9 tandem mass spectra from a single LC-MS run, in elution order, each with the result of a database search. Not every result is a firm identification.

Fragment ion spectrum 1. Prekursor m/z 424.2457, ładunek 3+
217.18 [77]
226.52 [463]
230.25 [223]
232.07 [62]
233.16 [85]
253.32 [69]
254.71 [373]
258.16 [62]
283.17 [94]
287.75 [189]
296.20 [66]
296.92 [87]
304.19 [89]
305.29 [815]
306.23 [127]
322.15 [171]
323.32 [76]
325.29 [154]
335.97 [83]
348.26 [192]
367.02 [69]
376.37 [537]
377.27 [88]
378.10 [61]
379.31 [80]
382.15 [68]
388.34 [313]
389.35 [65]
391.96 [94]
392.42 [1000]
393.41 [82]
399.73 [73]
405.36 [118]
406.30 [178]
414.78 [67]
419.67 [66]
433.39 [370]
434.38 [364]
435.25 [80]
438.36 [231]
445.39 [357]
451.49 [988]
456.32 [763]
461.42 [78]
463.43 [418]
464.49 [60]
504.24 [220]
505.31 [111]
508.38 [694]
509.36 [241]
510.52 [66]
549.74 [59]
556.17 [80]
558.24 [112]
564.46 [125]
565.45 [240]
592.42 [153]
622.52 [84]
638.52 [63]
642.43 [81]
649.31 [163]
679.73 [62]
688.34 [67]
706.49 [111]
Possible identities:
  [+304.2071]-ASEGGGGK[+304.2071]: 99%
Theoretical neutral mass: 1269.7174 Da
Share of listed intensity explained: 40%
Backbone bonds with an ion: 7 of 7
Matched peaks:
- y2²⁺, 254.71
- b4²⁺, 325.29
- a1, 348.26
- b1, 376.37
- b1 iso1, 377.27
- y1-H2O, 433.39
- b2-H2O, 445.39
- y1, 451.49
- b2, 463.43
- b2 iso1, 464.49
- y2, 508.38
- y2 iso1, 509.36
- a3, 564.46
- y3, 565.45
- b3, 592.42
- y4, 622.52
- b5, 706.49

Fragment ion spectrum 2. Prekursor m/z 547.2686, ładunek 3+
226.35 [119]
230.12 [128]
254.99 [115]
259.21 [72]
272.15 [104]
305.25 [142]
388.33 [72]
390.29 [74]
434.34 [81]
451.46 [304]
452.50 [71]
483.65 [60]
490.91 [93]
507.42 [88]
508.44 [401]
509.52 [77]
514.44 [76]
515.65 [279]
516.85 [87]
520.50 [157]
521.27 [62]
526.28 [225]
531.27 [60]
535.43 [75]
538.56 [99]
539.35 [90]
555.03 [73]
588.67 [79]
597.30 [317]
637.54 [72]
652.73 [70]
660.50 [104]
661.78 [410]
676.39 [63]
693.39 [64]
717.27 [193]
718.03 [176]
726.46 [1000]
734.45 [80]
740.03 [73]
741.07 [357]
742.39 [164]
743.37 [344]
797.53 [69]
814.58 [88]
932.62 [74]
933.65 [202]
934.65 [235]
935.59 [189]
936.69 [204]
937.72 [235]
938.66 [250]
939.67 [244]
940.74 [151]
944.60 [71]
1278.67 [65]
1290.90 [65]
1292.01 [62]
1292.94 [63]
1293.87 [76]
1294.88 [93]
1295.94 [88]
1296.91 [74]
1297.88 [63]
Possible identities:
  [+42.0106]-M[+15.9949]EEVRGENEGK[+304.2071]: 95%
Theoretical neutral mass: 1638.7844 Da
Share of listed intensity explained: 27%
Backbone bonds with an ion: 6 of 10
Matched peaks:
- y1²⁺, 226.35
- y2²⁺, 254.99
- y1-NH3, 434.34
- y1, 451.46
- y1 iso1, 452.50
- y2, 508.44
- y2 iso1, 509.52
- y7-H2O²⁺, 538.56
- y8²⁺, 597.30
- y3, 637.54
- y9²⁺, 661.78
- y4-NH3, 734.45
- b6-H2O, 742.39
- y6, 937.72

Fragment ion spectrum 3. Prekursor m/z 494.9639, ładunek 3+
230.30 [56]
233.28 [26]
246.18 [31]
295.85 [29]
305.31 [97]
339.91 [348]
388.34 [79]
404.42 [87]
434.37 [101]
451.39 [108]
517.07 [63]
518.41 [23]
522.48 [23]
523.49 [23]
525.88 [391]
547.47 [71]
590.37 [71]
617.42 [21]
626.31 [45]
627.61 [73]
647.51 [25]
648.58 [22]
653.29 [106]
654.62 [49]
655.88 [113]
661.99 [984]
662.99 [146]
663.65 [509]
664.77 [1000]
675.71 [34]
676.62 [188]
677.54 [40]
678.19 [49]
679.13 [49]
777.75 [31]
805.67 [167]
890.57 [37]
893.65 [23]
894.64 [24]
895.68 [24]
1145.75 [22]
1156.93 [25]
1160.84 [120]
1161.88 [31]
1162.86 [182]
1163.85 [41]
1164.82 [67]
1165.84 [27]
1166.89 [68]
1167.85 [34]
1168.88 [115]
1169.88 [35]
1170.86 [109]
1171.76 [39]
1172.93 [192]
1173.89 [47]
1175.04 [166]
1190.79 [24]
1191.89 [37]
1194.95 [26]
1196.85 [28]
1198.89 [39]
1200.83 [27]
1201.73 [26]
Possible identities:
  [+304.2071]-ELEEARK[+304.2071]: 75%
  [+304.2071]-EIEEARK[+304.2071]: 5%
Matched peaks under the best match:
- y3²⁺, 339.91
- y4²⁺, 404.42
- b1, 434.37
- y1, 451.39
- b2, 547.47
- b3, 676.62
- b3 iso1, 677.54
- b4, 805.67

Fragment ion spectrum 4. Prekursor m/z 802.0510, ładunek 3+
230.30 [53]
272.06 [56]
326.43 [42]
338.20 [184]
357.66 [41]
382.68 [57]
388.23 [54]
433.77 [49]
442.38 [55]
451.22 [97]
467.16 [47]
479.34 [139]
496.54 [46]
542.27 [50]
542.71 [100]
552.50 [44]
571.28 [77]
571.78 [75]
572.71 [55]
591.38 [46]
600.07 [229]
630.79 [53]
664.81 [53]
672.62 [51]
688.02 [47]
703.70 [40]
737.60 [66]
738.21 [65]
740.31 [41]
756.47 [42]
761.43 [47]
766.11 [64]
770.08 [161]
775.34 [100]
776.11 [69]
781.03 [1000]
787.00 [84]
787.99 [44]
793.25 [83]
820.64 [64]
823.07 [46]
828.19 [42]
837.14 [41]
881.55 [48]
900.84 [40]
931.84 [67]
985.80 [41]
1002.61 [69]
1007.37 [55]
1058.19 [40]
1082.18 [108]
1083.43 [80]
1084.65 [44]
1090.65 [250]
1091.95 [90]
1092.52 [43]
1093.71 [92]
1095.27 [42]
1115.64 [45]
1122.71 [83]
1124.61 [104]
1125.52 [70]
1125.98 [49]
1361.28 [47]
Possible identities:
  [+304.2071]-SSPPM[+15.9949]LSADDAEYPREYR: 99%
Theoretical neutral mass: 2403.1337 Da
Share of listed intensity explained: 23%
Backbone bonds with an ion: 8 of 17
Protein match: SRC kinase signaling inhibitor 1 (Srcin1, Q9QWI6)
Residues: 46-63
Species: Mus musculus
Matched peaks:
- y2, 338.20
- y6²⁺, 442.38
- a2, 451.22
- y3, 467.16
- b2, 479.34
- y8²⁺, 542.71
- y9²⁺, 600.07
- b12²⁺, 761.43
- y13²⁺, 793.25
- b5, 820.64
- b7-H2O, 1002.61
- y8, 1083.43
- b17²⁺, 1115.64

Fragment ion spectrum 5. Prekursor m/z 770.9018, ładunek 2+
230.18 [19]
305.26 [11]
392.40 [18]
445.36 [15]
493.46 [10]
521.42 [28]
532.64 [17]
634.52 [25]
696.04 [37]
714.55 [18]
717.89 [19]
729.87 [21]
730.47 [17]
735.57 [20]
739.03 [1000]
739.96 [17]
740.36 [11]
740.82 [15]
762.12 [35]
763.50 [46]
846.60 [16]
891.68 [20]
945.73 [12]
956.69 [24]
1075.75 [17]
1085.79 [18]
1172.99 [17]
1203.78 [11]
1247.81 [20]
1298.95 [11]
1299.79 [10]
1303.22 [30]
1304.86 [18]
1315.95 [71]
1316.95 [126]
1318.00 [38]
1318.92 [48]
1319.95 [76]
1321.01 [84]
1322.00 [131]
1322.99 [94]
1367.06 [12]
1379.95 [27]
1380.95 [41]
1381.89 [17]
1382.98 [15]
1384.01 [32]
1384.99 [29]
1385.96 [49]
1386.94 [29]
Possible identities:
  [+304.2071]-SELEM[+15.9949]VSGNVR: 90%
Theoretical neutral mass: 1539.7887 Da
Share of listed intensity explained: 5%
Backbone bonds with an ion: 3 of 10
Protein match: Target of Myb1 membrane trafficking protein (Tom1, O88746)
Residues: 222-232
Species: Mus musculus
Matched peaks:
- b2, 521.42
- b3, 634.52
- parent-H2O²⁺, 762.12
- b4, 763.50

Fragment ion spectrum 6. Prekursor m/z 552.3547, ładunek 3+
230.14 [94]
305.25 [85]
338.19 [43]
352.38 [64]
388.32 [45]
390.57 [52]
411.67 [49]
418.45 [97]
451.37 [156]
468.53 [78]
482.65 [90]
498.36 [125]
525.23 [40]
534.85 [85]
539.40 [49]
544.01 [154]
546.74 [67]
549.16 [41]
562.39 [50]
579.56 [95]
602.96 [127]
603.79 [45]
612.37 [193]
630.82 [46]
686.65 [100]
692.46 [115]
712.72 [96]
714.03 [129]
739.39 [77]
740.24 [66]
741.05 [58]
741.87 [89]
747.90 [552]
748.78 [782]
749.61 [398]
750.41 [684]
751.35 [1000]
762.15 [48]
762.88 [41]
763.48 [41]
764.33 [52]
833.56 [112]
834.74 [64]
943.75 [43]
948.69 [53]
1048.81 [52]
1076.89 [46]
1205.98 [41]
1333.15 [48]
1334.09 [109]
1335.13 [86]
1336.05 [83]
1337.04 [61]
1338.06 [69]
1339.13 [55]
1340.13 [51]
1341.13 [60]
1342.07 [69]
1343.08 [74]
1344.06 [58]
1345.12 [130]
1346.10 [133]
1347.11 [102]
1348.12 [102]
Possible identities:
  [+304.2071]-IREFILQK[+304.2071]: 90%
Theoretical neutral mass: 1654.0427 Da
Share of listed intensity explained: 13%
Backbone bonds with an ion: 5 of 7
Protein match: Vacuolar protein sorting-associated protein 52 homolog (Vps52, Q8C754)
Residues: 238-245
Species: Mus musculus
Matched peaks:
- b3²⁺, 352.38
- b1, 418.45
- y1, 451.37
- b5²⁺, 482.65
- y2-NH3, 562.39
- y2, 579.56
- b7²⁺, 602.96
- y3, 692.46
- b4-NH3, 833.56
- b4-NH3 iso1, 834.74
- b6, 1076.89

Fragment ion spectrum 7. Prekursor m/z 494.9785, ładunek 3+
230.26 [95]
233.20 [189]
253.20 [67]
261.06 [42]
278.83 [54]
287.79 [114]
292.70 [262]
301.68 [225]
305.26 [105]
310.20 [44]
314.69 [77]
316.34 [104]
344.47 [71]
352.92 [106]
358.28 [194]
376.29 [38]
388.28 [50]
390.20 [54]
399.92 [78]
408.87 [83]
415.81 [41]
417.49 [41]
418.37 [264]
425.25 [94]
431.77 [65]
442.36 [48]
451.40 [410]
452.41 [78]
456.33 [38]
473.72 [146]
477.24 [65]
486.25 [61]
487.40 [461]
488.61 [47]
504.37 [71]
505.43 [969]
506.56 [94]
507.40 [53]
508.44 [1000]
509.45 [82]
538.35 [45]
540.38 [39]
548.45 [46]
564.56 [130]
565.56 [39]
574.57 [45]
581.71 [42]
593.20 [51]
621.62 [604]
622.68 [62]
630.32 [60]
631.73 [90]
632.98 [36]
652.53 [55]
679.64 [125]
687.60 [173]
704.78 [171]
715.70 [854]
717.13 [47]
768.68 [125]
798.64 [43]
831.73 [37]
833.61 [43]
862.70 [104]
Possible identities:
  [+304.2071]-LSPIM[+15.9949]LGK[+304.2071]: 99%
Theoretical neutral mass: 1481.9137 Da
Share of listed intensity explained: 58%
Backbone bonds with an ion: 6 of 7
Protein match: Desumoylating isopeptidase 1 (Desi1, Q9CQT7)
Residues: 24-31
Species: Mus musculus
Matched peaks:
- b4²⁺, 358.28
- b1, 418.37
- y1, 451.40
- y1 iso1, 452.41
- b2-H2O, 487.40
- b2, 505.43
- b2 iso1, 506.56
- y2, 508.44
- y2 iso1, 509.45
- a3, 574.57
- y3, 621.62
- y3 iso1, 622.68
- b4, 715.70
- y4, 768.68
- b5, 862.70

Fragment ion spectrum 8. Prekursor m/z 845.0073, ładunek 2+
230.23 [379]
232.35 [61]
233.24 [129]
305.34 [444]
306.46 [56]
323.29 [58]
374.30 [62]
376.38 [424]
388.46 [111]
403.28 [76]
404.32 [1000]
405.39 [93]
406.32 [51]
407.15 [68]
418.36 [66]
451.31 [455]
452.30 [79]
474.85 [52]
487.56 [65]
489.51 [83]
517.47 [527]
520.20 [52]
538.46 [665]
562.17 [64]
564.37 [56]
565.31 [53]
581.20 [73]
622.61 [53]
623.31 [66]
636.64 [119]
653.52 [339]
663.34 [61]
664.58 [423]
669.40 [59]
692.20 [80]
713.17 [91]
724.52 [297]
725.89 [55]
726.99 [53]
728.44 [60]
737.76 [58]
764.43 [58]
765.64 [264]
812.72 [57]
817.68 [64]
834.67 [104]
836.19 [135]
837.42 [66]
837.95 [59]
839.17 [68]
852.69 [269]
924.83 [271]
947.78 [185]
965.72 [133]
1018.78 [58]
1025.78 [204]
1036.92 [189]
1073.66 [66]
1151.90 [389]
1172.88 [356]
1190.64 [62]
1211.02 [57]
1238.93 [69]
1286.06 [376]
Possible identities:
  [+304.2071]-VLFTSLADSK[+304.2071]: 99%
Theoretical neutral mass: 1688.0006 Da
Share of listed intensity explained: 71%
Backbone bonds with an ion: 9 of 9
Protein match: Nesprin-1 (Syne1, Q6ZWR6)
Residues: 6498-6507
Species: Mus musculus
Matched peaks:
- a1, 376.38
- b1, 404.32
- b1 iso1, 405.39
- y1, 451.31
- y1 iso1, 452.30
- a2, 489.51
- b2, 517.47
- y2, 538.46
- a3, 636.64
- y3, 653.52
- b3, 664.58
- y4, 724.52
- a4, 737.76
- b4, 765.64
- b5-H2O, 834.67
- parent-H2O²⁺, 836.19
- b5, 852.69
- y6, 924.83
- b6-H2O, 947.78
- b6, 965.72
- b7-H2O, 1018.78
- y7, 1025.78
- b7, 1036.92
- b8, 1151.90
- y8, 1172.88
- b9, 1238.93
- y9, 1286.06

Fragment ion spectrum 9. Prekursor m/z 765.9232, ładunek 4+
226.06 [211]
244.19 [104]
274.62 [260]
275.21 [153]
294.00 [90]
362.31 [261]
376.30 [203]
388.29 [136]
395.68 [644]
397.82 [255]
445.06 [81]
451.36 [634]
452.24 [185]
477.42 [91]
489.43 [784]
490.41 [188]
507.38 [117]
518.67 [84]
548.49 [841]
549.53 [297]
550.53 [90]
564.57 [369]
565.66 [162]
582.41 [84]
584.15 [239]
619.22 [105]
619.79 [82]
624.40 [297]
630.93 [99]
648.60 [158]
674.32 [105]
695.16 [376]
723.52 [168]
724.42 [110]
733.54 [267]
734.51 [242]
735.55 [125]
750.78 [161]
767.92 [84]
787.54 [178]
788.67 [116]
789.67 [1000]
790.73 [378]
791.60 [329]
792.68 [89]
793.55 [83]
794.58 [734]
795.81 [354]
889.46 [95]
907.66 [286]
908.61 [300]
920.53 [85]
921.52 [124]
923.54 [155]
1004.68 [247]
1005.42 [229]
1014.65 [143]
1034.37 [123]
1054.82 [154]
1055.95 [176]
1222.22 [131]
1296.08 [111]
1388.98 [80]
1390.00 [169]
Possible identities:
  [+304.2071]-GDFVALFPPLIHNDPEIFDAPK[+304.2071]: 99%
Theoretical neutral mass: 3059.6617 Da
Share of listed intensity explained: 24%
Backbone bonds with an ion: 9 of 21
Protein match: Cytochrome P450 7B1 (Cyp7b1, Q60991)
Residues: 388-409
Species: Mus musculus
Matched peaks:
- b1, 362.31
- y1, 451.36
- y1 iso1, 452.24
- b2, 477.42
- y2, 548.49
- y2 iso1, 549.53
- b3, 624.40
- b4, 723.52
- y4, 734.51
- y4 iso1, 735.55
- b6, 907.66
- b16²⁺, 1034.37

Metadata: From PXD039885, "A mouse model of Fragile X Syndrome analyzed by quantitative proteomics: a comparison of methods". The sample derives from Mus musculus. Recorded for this sample: material: cerebellum; tmt mix: wild type and Fmr1 knockout. The protease used was trypsin. Data were collected with HCD fragmentation on Orbitrap Eclipse. Expect fragment mass errors of up to 0.5 m/z.